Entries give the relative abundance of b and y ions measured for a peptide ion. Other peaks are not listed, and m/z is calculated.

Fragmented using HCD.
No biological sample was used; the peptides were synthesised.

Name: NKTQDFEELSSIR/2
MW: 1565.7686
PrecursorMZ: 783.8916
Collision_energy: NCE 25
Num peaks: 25
175.1190 8 y1
243.1452 54 b2
288.2030 2 y2
344.1928 24 b3
375.2350 8 y3
462.2671 15 y4
472.2514 9 b4
496.7196 1 b8++
575.3511 14 y5
587.2784 21 b5
662.8226 3 y11++
704.3937 14 y6
726.8701 25 y12++
734.3468 7 b6
833.4363 19 y7
863.3893 5 b7
980.5048 35 y8
992.4319 4 b8
1095.5317 32 y9
1105.5160 8 b9
1192.5481 5 b10
1223.5902 45 y10
1279.5801 2 b11
1324.6379 100 y11
1392.6642 3 b12

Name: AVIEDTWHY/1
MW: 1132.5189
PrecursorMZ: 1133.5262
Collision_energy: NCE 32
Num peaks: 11
171.1128 8 b2
284.1969 13 b3
319.1401 100 y2
413.2395 12 b4
505.2194 17 y3
528.2664 8 b5
606.2671 10 y4
629.3141 21 b6
721.2940 9 y5
850.3366 9 y6
952.4523 10 b8

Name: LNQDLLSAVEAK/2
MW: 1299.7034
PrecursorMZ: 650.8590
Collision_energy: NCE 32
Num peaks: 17
147.1128 50 y1
218.1499 35 y2
228.1343 100 b2
347.1925 33 y3
356.1928 9 b3
359.2107 10 y7++
446.2609 30 y4
471.2198 20 b4
517.2980 28 y5
537.2955 9 y10++
584.3038 11 b5
604.3301 88 y6
717.4141 50 y7
784.4199 8 b7
830.4982 30 y8
945.5251 57 y9
1073.5837 35 y10

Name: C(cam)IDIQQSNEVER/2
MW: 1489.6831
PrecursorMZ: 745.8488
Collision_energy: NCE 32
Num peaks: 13
175.1190 29 y1
274.1220 30 b2
304.1616 3 y2
389.1489 100 b3
403.2299 12 y3
502.2330 8 b4
532.2725 3 y4
646.3155 7 y5
733.3475 43 y6
861.4061 54 y7
989.4647 82 y8
1102.5487 34 y9
1217.5757 84 y10

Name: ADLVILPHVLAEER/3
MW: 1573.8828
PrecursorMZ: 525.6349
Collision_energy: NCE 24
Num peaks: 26
175.1190 1 y1
187.0713 12 b2
252.6243 1 y4++
300.1554 36 b3
304.1616 3 y2
358.7005 1 y6++
399.2238 14 b4
427.2299 8 y7++
430.2554 1 b8++
433.2041 1 y3
475.7563 67 y8++
479.7896 1 b9++
504.2412 2 y4
512.3079 3 b5
532.2984 26 y9++
588.8404 100 y10++
617.3253 3 y5
625.3920 1 b6
638.3746 48 y11++
694.9166 20 y12++
716.3937 2 y6
752.4301 4 y13++
853.4526 1 y7
950.5054 7 y8
1063.5895 1 y9
1176.6736 1 y10